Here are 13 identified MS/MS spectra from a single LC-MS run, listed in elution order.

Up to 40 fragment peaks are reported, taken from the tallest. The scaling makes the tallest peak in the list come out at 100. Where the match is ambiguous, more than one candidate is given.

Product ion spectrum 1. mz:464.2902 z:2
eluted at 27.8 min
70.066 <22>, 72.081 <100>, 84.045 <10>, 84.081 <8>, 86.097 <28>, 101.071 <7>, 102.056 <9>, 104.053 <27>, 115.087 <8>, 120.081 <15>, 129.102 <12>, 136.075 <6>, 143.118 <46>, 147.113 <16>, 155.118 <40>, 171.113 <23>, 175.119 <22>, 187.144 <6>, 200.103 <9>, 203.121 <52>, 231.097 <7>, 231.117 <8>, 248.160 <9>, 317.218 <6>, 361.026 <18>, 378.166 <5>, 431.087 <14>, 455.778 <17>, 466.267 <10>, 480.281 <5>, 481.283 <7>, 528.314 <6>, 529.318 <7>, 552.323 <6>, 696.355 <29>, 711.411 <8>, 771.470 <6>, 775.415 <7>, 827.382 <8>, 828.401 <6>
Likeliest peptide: RALEVLAR (fairly confident, 90%)
Measured neutral mass: 926.566 Da
What each peak is: Imm-V (72.08); Imm-E-H2O (84.05); Imm-L/I (86.10); Imm-E (102.06); y1 (175.12); precursor-NH3^2 (455.78); b5-NH3 (552.32); y7 (771.47)

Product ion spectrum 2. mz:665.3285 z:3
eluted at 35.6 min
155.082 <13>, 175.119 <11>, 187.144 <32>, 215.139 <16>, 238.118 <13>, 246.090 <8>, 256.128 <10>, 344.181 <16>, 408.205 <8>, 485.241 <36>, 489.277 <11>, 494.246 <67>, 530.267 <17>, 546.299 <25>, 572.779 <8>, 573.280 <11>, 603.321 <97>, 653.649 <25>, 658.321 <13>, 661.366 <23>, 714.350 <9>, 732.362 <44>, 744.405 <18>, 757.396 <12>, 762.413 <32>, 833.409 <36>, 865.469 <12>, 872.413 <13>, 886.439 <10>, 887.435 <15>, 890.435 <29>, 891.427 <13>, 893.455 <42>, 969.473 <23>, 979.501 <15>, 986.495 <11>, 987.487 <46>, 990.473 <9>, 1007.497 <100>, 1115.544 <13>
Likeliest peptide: IREYVTMNPGTEGGGGVTR (confident, 99%)
Measured neutral mass: 1992.964 Da
What each peak is: int. PG (155.08); y1 (175.12); int. PGT-H2O (238.12); int. MN (246.09); int. PGT (256.13); y9-H2O^2 (408.21); y11-H2O^2 (485.24); y5 (489.28); y11^2 (494.25); y6 (546.30); b10-NH3^2 (572.78); b10-NH3^2 13C (573.28); y7 (603.32); b5 (661.37); y8-H2O (714.35); y8 (732.36); b6-H2O (744.41); b6 (762.41); y9 (833.41); y10-H2O (872.41); y10 (890.44); b7 (893.46); y11-H2O (969.47); a8 (979.50); y11 (987.49); b8-NH3 (990.47); b8 (1007.50)
Probable second peptide in the scan: TLEVEVQGPGSGR/2 at m/z 664.84, with b2 (215.14); b3 (344.18); y6 (530.27); y8 (757.40); y9 (886.44)

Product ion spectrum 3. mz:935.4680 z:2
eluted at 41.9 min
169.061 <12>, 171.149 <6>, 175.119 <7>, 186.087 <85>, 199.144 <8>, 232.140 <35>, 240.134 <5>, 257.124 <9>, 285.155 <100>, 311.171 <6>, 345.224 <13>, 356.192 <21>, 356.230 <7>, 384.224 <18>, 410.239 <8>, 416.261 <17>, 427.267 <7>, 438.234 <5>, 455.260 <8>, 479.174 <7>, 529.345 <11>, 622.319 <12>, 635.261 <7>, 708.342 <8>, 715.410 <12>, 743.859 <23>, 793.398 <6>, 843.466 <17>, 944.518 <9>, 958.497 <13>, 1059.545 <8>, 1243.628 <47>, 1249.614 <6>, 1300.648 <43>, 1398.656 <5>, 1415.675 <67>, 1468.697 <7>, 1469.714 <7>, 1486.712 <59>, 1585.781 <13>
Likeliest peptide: GQVVADGPSTDQGELAIGR (confident, 99%)
Measured neutral mass: 1868.921 Da
What each peak is: b2-NH3 (169.06); int. VV-CO (171.15); y1 (175.12); b2 (186.09); int. VV (199.14); y2 (232.14); b3 (285.16); y3 (345.22); a4 (356.23); b4 (384.22); y4 (416.26); a5 (427.27); b5-NH3 (438.23); b5 (455.26); y5 (529.35); y12^2 (622.32); y14^2 (708.34); y7 (715.41); y15^2 (743.86); y16^2 (793.40); y8 (843.47); y9 (958.50); y10 (1059.55); y12 (1243.63); y13 (1300.65); y14-NH3 (1398.66); y14 (1415.68); y15-H2O (1468.70); y15 (1486.71); y16 (1585.78)

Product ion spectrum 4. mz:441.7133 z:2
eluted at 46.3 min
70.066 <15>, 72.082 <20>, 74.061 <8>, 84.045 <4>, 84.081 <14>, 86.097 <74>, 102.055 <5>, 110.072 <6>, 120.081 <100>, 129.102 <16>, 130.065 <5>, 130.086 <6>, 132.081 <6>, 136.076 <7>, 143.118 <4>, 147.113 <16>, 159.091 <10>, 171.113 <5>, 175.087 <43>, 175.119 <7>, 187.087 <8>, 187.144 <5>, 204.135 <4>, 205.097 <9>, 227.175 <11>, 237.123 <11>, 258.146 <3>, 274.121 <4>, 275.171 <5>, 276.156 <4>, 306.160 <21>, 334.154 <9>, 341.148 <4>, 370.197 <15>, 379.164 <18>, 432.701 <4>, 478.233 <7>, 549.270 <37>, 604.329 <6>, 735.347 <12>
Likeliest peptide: FWAVCEK (fairly confident, 90%)
Measured neutral mass: 881.412 Da
What each peak is: Imm-V (72.08); Imm-E-H2O (84.05); Imm-K-NH3 (84.08); Imm-E (102.06); Imm-F (120.08); y1-H2O (129.10); y1-NH3 (130.09); int. AV-CO (143.12); y1 (147.11); Imm-W (159.09); int. AV (171.11); y2-H2O (258.15); int. AVC (274.12); y2 (276.16); a2 (306.16); b2 (334.15); y3 (379.16); y4 (478.23); y5 (549.27); y6 (735.35)

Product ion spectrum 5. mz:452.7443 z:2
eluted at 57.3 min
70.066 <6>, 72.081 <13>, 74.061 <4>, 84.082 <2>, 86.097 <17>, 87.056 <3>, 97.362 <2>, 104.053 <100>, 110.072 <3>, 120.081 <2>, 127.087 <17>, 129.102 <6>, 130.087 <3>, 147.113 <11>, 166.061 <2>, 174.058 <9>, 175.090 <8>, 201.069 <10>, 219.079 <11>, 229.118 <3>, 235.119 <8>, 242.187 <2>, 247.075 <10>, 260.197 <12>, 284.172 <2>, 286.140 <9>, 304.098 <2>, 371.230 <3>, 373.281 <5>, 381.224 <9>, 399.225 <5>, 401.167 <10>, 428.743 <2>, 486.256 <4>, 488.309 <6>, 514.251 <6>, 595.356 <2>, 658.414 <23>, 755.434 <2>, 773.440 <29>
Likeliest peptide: MDGIDILK (confident, 99%)
Measured neutral mass: 903.474 Da
What each peak is: Imm-K-NH3 (84.08); Imm-L/I (86.10); Imm-M (104.05); y1-H2O (129.10); y1-NH3 (130.09); y1 (147.11); a2 (219.08); int. ID (229.12); y2-H2O (242.19); b2 (247.08); y2 (260.20); int. DGI (286.14); b3 (304.10); y3 (373.28); int. GIDI (399.23); int. DGID (401.17); y4 (488.31); y6 (658.41); y7-H2O (755.43); y7 (773.44)

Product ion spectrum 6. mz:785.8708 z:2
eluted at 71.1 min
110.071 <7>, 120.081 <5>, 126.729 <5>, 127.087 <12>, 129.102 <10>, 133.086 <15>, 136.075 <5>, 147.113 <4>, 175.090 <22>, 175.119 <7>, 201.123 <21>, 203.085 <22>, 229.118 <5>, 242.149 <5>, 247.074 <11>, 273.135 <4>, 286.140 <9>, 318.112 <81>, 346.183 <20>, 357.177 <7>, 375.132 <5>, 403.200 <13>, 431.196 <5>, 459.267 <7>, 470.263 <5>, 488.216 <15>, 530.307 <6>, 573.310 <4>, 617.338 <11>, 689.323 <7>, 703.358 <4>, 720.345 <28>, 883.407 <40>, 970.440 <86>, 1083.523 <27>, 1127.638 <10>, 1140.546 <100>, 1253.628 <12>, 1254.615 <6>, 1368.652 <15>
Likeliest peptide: AMDIGLSYCSAIGGGR (fairly confident, 90%)
Measured neutral mass: 1569.727 Da
What each peak is: Imm-Y (136.08); a2 (175.09); y1 (175.12); int. LS (201.12); b2 (203.09); int. DI (229.12); int. AIG (242.15); int. MD (247.07); int. DIG (286.14); b3 (318.11); y4 (346.18); a4 (403.20); b4 (431.20); y5 (459.27); b5 (488.22); y6 (530.31); y7 (617.34); y8 (720.35); y9 (883.41); y10 (970.44); y11 (1083.52); y12 (1140.55); y13 (1253.63); y14 (1368.65)

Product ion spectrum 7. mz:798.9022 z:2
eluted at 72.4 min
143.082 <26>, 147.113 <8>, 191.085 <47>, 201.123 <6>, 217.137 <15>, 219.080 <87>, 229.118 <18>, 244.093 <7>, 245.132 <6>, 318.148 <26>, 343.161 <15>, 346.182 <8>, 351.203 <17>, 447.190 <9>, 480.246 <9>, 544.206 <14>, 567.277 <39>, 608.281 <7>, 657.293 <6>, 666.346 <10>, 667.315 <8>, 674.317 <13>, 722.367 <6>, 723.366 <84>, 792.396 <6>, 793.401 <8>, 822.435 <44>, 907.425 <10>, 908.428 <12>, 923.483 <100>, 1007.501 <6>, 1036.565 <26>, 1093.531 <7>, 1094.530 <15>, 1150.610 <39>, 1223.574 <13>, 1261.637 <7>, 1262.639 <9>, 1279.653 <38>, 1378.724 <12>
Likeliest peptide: SMVENLTVGVSEGFK (confident, 99%)
Measured neutral mass: 1595.790 Da
What each peak is: y1 (147.11); a2 (191.09); int. TV (201.12); b2 (219.08); int. VE (229.12); int. EN (244.09); b3 (318.15); int. VEN (343.16); y3 (351.20); b4 (447.19); y4 (480.25); b5-NH3 (544.21); y5 (567.28); b6-NH3 (657.29); y6 (666.35); b6 (674.32); y7 (723.37); y8 (822.44); y9 (923.48); y10 (1036.57); y11 (1150.61); y12-H2O (1261.64); y12-H2O 13C (1262.64); y12 (1279.65); y13 (1378.72)

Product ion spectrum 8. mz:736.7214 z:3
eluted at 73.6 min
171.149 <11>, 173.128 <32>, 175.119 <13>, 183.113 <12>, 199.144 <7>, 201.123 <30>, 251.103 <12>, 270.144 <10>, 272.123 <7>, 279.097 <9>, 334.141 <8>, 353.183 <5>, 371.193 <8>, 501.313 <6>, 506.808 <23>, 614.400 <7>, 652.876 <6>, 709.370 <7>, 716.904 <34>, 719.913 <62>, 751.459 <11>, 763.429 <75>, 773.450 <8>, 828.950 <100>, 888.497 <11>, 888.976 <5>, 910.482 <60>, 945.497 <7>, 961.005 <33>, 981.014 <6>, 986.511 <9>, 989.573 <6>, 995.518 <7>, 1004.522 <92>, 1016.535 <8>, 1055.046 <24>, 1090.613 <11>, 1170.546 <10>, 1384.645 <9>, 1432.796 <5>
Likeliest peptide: VTSTYMSPTLDRPIAMGLVR (fairly confident, 90%)
Measured neutral mass: 2207.142 Da
What each peak is: a2 (173.13); y1 (175.12); b2-H2O (183.11); b2 (201.12); b3-H2O (270.14); b4-H2O (371.19); y9^2 (506.81); y13^2 (719.91); y14^2 (763.43); y15^2 (828.95); y16^2 (910.48); y17^2 (961.01); y18-H2O^2 (995.52); y18^2 (1004.52); y19^2 (1055.05)

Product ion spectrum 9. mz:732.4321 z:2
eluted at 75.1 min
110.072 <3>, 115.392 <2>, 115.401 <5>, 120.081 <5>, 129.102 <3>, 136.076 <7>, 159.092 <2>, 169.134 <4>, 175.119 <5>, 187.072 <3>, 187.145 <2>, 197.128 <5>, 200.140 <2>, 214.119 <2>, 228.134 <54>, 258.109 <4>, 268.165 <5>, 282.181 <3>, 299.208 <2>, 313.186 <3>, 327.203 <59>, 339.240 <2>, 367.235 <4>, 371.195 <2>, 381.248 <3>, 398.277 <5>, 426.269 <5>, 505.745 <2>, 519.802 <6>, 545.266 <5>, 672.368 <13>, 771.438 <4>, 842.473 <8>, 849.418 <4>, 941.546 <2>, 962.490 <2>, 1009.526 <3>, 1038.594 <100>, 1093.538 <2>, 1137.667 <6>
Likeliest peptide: LNVVPVAVPSLAER (confident, 99%)
Measured neutral mass: 1462.850 Da
What each peak is: int. VP-CO (169.13); y1 (175.12); int. VP (197.13); a2 (200.14); int. NV (214.12); b2 (228.13); int. PVA (268.17); a3 (299.21); int. NVV (313.19); b3 (327.20); int. VPVA (367.24); a4 (398.28); b4 (426.27); y10^2 (519.80); y6 (672.37); y7 (771.44); y8 (842.47); y9 (941.55); y10 (1038.59); y11 (1137.67)

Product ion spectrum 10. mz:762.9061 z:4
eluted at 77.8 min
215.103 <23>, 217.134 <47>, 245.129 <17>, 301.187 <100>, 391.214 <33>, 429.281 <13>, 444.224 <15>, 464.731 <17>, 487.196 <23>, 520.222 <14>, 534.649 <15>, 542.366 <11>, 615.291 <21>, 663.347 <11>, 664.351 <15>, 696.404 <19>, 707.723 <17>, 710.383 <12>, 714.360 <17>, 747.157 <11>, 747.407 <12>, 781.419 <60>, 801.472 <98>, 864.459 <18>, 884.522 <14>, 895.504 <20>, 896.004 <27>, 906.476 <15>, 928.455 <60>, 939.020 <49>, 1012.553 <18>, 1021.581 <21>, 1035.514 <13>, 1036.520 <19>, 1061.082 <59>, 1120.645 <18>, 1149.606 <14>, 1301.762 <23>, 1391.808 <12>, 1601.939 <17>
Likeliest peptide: VDVKPGNAM(ox)PFSGMPIGTIVHNVELKPGK (confident, 99%)
Measured neutral mass: 3047.595 Da
What each peak is: b2 (215.10); int. PF-CO (217.13); int. PF (245.13); y3 (301.19); b8^2 (391.21); y4 (429.28); b9^2 (464.73); int. PGNAM(ox) (487.20); int. PFSGM (520.22); y15^3 (534.65); y5 (542.37); y13^2 (696.40); y20^3 (707.72); b7 (710.38); b8 (781.42); y15^2 (801.47); b9-CH4SO (864.46); y8 (884.52); y17^2 (895.50); y17^2 13C (896.00); b9 (928.46); y18^2 (939.02); y19^2 (1012.55); y9 (1021.58); y20^2 (1061.08); y10 (1120.65); y13 (1391.81); y15 (1601.94)

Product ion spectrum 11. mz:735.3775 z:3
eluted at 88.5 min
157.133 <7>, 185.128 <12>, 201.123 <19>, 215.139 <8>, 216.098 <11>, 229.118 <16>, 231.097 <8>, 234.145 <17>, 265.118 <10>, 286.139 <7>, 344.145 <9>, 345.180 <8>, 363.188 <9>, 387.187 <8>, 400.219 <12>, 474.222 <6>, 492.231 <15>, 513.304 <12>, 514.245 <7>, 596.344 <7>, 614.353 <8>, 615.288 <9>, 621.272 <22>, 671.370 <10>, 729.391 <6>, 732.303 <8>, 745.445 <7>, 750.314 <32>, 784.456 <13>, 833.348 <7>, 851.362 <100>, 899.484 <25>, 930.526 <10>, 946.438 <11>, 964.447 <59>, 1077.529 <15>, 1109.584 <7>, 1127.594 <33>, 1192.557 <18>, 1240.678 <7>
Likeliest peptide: LASQLTGLDIDILTEEEESK (confident, 99%)
Measured neutral mass: 2203.111 Da
What each peak is: a2 (157.13); b2 (185.13); int. LD-CO (201.12); int. LT (215.14); int. SQ (216.10); int. LD (229.12); int. TE (231.10); y2 (234.15); int. GLD (286.14); int. DID (344.15); y3-H2O (345.18); y3 (363.19); int. TGLD (387.19); b4 (400.22); y4-H2O (474.22); y4 (492.23); b5 (513.30); b6-H2O (596.34); b6 (614.35); y5 (621.27); b7 (671.37); y6-H2O (732.30); y6 (750.31); b8 (784.46); y7-H2O (833.35); y7 (851.36); b9 (899.48); y8-H2O (946.44); y8 (964.45); y9 (1077.53); b11-H2O (1109.58); b11 (1127.59); y10 (1192.56); b12 (1240.68)

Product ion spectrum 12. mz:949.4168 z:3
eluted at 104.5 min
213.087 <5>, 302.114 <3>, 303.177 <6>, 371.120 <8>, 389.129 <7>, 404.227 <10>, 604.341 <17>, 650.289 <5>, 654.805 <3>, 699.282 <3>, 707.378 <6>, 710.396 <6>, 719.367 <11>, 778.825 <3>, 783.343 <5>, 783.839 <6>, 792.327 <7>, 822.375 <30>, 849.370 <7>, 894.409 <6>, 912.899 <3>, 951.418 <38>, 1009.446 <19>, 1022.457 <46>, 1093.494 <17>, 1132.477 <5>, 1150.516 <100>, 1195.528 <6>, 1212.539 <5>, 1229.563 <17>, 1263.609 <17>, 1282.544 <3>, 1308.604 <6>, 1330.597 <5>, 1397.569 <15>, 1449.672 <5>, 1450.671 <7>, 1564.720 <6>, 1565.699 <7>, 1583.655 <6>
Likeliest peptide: GESDPDSAAAHMLDWLGAAECDSLTAGR (fairly confident, 90%)
Measured neutral mass: 2845.229 Da
What each peak is: int. DP (213.09); int. DW (302.11); y3 (303.18); b4-H2O (371.12); b4 (389.13); y4 (404.23); y6 (604.34); b14^2 (699.28); y7 (719.37); b15^2 (792.33); y8 (822.38); b18^2 (912.90); y9 (951.42); y10 (1022.46); y11 (1093.49); y12 (1150.52); y24^2 (1229.56); y13 (1263.61); b13 (1282.54); y26^2 (1330.60); b14 (1397.57); y14 (1449.67); y14 13C (1450.67); y15 (1564.72); b15 (1583.66)

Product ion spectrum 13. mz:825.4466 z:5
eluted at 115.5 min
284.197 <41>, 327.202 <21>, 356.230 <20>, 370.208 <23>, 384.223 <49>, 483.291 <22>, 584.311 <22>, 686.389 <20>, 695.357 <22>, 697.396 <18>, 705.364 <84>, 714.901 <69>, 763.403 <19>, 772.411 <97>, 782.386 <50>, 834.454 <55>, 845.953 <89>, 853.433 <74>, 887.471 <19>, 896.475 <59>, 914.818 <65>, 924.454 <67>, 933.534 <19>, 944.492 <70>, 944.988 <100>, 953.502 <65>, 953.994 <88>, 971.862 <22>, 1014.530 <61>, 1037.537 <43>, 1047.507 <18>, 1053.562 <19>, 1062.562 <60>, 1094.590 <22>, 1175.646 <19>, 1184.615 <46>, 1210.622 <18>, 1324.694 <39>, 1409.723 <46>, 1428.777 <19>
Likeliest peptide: AQAIVINPAAFTHTSVAILDALNTFDGPVIEVHISNVHK (fairly confident, 90%)
Measured neutral mass: 4122.197 Da
What each peak is: int. AIV (284.20); int. VIN (327.20); a4 (356.23); b4 (384.22); b5 (483.29); y5 (584.31); y12^2 (686.39); y6 (697.40); y13^2 (714.90); y14-H2O^2 (763.40); y14^2 (772.41); y7 (834.45); y15^2 (845.95); y16-H2O^2 (887.47); y16^2 (896.48); y8 (933.53); y17-H2O^2 (944.49); y17-NH3^2 (944.99); y17^2 (953.50); y9 (1062.56); y10 (1175.65); y13 (1428.78)
Probable second peptide in the scan: SYTTQAQSVVPQFLAASFEMLR/3 at m/z 825.42, with y6 (782.39); y8 (924.45); y9 (1037.54); y10 (1184.62); y12 (1409.72)

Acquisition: Organism: Paracoccus denitrificans SD1. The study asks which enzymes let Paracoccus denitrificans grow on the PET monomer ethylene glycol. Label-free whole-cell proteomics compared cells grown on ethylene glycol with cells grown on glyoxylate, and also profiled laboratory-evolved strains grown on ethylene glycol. Sample details: material: cells. Protein digestion was performed with trypsin. Measured on Orbitrap Exploris 480 (HCD).